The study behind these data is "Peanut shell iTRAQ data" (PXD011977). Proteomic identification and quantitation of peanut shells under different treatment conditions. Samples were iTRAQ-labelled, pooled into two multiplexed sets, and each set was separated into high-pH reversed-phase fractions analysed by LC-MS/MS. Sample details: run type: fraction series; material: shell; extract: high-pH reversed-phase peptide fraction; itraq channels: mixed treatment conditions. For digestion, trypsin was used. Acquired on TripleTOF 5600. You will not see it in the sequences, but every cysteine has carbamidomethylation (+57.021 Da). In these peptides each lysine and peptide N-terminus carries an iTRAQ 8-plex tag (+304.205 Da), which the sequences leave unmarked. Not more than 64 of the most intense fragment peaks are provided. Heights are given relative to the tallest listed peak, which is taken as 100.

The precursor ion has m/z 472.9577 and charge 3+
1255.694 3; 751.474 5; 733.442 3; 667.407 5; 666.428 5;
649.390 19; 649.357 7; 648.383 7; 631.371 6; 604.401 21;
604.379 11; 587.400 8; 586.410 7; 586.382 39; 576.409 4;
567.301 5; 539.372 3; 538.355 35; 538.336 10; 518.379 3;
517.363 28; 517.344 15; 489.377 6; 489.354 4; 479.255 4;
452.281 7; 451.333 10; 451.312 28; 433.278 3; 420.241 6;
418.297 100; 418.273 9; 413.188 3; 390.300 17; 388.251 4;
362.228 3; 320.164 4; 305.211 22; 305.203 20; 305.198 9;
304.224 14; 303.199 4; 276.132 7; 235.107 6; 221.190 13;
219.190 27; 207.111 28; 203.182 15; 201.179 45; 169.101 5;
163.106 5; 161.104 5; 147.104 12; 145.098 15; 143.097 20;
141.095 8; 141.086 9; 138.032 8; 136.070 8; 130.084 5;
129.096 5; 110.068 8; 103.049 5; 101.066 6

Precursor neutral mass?
The calculation (m/z − 1.00728) × 3 returns 1415.851 Da.

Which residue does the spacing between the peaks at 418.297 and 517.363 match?
The two peaks differ by 99.066; this matches valine (V), residue mass 99.068.

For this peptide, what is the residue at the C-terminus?
Lysine, i.e. K.

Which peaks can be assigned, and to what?
m/z 451.312: y1
m/z 538.355: y2
m/z 418.297: b1
m/z 517.363: b2
m/z 604.401: b3
m/z 751.474: b4
m/z 649.390: y3-NH3
m/z 586.382: b3-H2O
m/z 733.442: b4-H2O
m/z 390.300: a1
m/z 489.377: a2
m/z 576.409: a3
m/z 305.211: tag ion

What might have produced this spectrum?
LVSFQSK (high)

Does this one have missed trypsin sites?
There are none.

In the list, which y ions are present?
y1 and y2.

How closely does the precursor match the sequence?
Expected m/z 472.9605; deviation -6.0 ppm.